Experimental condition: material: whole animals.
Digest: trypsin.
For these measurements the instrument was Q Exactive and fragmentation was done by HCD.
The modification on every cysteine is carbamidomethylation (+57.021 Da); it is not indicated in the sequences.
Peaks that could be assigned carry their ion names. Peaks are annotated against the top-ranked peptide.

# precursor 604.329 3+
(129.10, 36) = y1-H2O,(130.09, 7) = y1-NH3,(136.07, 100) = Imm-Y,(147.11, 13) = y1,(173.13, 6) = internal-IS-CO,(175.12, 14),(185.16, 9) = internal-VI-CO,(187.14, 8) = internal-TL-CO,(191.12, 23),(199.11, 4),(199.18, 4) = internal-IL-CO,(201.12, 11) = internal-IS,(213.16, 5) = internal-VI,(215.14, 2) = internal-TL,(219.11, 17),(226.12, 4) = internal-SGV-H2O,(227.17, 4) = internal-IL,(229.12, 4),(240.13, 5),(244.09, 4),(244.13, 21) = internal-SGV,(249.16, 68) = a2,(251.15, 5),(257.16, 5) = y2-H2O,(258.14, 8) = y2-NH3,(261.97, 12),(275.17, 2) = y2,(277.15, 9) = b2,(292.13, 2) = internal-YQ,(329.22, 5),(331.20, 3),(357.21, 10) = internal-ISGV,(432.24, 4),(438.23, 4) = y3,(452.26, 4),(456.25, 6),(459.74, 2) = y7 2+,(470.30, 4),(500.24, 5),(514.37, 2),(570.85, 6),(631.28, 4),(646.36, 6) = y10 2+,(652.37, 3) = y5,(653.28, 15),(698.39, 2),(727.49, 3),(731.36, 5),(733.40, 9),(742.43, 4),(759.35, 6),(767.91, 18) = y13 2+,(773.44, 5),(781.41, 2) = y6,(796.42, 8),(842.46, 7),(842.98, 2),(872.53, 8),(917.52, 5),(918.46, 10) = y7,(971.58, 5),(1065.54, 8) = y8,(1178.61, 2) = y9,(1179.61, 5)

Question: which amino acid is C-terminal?
K = lysine.

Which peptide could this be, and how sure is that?
YISGVILFHETLYQK [99%]